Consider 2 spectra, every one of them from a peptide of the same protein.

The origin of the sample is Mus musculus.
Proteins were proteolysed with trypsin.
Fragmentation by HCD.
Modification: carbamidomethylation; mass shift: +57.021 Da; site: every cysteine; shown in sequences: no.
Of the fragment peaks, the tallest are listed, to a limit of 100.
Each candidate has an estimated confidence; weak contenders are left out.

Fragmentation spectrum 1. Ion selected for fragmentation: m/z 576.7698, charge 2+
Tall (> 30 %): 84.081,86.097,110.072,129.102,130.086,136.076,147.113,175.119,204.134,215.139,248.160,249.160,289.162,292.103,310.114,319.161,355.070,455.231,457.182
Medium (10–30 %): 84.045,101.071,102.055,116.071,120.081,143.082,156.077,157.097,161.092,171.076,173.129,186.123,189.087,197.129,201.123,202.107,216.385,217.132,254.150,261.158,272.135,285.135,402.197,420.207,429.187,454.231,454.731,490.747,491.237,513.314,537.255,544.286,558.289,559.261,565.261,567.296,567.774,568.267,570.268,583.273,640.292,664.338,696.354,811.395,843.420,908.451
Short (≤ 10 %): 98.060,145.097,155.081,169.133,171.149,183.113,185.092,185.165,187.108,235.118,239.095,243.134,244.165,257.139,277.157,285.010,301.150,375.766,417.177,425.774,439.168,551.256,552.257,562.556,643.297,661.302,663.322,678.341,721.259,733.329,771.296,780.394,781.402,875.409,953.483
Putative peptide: GDHFLYTN(deam)GK (confidence 99%)
Peak labels:
| m/z | ion |
|---|---|
| 129.102 | y1-H2O |
| 110.072 | H immonium |
| 204.134 | y2 |
| 310.114 | b3 |
| 86.097 | L/I immonium |
| 147.113 | y1 |
| 136.076 | Y immonium |
| 84.081 | K-NH3 immonium |
| 319.161 | y3 |
| 249.160 | internal LY-CO |
| 292.103 | b3-H2O |
| 130.086 | y1-NH3 |
| 457.182 | b4 |
| 420.207 | y4 |
| 696.354 | y6 |
| 570.268 | b5 |
| 120.081 | F immonium |
| 583.273 | y5 |
| 843.420 | y7 |
| 490.747 | y8(2+) |
| 429.187 | a4 |
| 186.123 | y2-H2O |
| 285.135 | internal HF |
| 261.158 | internal FL |
| 402.197 | y4-H2O |
| 565.261 | y5-H2O |
| 187.108 | y2-NH3 |
| 733.329 | b6 |
| 678.341 | y6-H2O |
| 301.150 | y3-H2O |
| 552.257 | b5-H2O |
| 257.139 | internal HF-CO |
| 277.157 | internal LY |
| 439.168 | b4-H2O |

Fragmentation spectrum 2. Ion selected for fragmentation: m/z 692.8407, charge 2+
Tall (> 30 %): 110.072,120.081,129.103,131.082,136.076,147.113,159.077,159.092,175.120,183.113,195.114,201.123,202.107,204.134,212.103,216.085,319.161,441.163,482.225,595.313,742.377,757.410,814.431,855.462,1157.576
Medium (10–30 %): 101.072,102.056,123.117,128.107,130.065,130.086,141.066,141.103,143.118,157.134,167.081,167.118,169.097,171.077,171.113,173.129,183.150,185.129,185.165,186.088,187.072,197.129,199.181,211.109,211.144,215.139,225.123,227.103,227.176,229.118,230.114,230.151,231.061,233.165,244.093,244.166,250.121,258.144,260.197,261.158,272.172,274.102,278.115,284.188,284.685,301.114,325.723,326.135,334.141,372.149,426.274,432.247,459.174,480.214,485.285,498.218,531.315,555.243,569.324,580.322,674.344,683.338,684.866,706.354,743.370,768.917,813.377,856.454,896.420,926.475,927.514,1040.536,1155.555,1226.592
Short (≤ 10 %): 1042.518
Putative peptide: ASADGQIFIYDGK (confidence 99%)
Peak labels:
| m/z | ion |
|---|---|
| 129.103 | y1-H2O |
| 482.225 | y4 |
| 136.076 | Y immonium |
| 742.377 | y6 |
| 120.081 | F immonium |
| 147.113 | y1 |
| 204.134 | y2 |
| 159.077 | b2 |
| 855.462 | y7 |
| 319.161 | y3 |
| 131.082 | a2 |
| 212.103 | b3-H2O |
| 595.313 | y5 |
| 1040.536 | y9 |
| 130.086 | y1-NH3 |
| 101.072 | Q immonium |
| 141.066 | b2-H2O |
| 301.114 | internal DGQ |
| 244.093 | internal ADG |
| 274.102 | internal SAD |
| 230.114 | b3 |
| 372.149 | internal ADGQ |

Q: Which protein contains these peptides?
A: WD repeat-containing protein 1 (Wdr1, O88342).

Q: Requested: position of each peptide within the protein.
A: GDHFLYTNGK (29-38), ASADGQIFIYDGK (207-219).

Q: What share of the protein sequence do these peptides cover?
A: The sequence coverage is 23 of 606 residues, equal to 4%.